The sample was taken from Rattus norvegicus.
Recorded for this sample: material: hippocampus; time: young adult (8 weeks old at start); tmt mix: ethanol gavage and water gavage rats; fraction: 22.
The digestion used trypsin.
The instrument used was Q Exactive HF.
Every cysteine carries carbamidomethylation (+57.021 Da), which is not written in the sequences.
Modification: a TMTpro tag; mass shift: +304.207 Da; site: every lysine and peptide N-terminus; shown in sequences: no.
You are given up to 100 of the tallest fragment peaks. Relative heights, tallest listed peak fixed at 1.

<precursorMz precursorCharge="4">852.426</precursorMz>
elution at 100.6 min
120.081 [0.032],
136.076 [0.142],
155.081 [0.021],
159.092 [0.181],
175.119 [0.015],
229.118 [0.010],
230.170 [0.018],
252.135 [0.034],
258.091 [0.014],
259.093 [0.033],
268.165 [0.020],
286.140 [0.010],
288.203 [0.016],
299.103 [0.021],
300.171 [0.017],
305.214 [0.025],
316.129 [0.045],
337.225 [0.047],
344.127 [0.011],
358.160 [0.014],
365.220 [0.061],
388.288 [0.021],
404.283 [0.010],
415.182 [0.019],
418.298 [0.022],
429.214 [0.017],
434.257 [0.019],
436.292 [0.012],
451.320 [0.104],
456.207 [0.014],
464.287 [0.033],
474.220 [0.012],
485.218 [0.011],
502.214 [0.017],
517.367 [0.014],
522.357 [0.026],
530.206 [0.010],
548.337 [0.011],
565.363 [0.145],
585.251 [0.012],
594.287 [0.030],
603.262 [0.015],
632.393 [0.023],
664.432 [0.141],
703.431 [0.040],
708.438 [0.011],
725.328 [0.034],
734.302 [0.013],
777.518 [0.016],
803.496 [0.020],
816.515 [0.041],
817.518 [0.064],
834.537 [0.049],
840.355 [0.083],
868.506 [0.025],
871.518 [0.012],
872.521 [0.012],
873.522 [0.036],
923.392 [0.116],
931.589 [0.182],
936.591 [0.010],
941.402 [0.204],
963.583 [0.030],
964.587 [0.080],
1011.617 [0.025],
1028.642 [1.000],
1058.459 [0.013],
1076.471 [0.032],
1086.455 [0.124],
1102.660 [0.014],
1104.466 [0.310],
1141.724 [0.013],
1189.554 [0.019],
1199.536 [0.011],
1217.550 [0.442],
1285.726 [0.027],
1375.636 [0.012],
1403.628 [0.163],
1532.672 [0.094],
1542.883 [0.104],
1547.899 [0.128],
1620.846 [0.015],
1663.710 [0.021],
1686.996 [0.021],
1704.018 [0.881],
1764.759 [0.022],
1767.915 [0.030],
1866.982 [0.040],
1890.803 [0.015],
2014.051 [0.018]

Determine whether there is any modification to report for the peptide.
None to report.

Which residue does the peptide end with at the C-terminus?
Lysine, K.

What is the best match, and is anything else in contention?
ECMDTYLWEMTSGVEEIPPGIVNK (0.99)

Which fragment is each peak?
136.076 Imm-Y; 155.081 int. PG; 159.092 Imm-W; 229.118 int. VE; 252.135 int. PPG; 259.093 int. EE; 268.165 int. PGI; 286.140 int. GVE; 300.171 int. LW; 305.214 tag ion; 316.129 int. WE; 358.160 int. VEE; 365.220 int. IPPG; 415.182 int. GVEE; 429.214 int. LWE; 434.257 b1; 451.320 y1; 464.287 int. PPGIV; 548.337 y2-NH3; 565.363 y2; 594.287 b2; 664.432 y3; 725.328 b3; 777.518 y4; 817.518 y5-NH3; 834.537 y5; 840.355 b4; 923.392 b5-H2O; 931.589 y6; 941.402 b5; 1011.617 y7-NH3; 1028.642 y7; 1076.471 a6; 1086.455 b6-H2O; 1104.466 b6; 1141.724 y8; 1189.554 a7; 1199.536 b7-H2O; 1217.550 b7; 1375.636 a8; 1403.628 b8; 1532.672 b9; 1663.710 b10; 1764.759 b11; 1890.803 b13-H2O

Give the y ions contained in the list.
y1, y2, y3, y4, y5, y6, y7 and y8.

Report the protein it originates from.
Triple functional domain protein (Trio, F1M0Z1), residues 1313 to 1336.

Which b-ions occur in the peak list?
b1, b2, b3, b4, b5, b6, b7, b8, b9, b10 and b11.